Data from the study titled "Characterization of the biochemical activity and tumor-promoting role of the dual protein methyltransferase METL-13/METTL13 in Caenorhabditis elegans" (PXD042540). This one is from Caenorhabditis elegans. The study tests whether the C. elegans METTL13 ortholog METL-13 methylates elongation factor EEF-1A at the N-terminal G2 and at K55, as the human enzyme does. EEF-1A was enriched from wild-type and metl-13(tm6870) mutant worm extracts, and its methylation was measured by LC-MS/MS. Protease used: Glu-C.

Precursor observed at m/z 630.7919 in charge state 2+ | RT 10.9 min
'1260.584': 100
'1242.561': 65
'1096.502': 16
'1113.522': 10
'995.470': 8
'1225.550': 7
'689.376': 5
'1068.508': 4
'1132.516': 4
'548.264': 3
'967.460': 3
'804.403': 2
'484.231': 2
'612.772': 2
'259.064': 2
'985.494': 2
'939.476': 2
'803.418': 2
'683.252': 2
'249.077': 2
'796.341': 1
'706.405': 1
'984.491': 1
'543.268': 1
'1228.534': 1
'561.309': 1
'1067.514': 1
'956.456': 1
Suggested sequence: QHAKLQDYEE (confident)
Mass error: -7.1 ppm
Intensity explained: 64%
Species: Caenorhabditis elegans
Precursor neutral mass: 1259.569 Da
Residues whose order the peaks leave open: A3-K4, D7-Y8
Fragment ions: parent at 1260.584, b9-NH3 at 1096.502, b9 at 1113.522, y8 at 995.470, b6-NH3 at 689.376, y9 at 1132.516, b9-H2O(2+) at 548.264, b8-NH3 at 967.460, b7-NH3 at 804.403, b8-NH3(2+) at 484.231, b7-H2O at 803.418, y5 at 683.252, y6 at 796.341, b6 at 706.405, b8 at 984.491, b5-NH3 at 561.309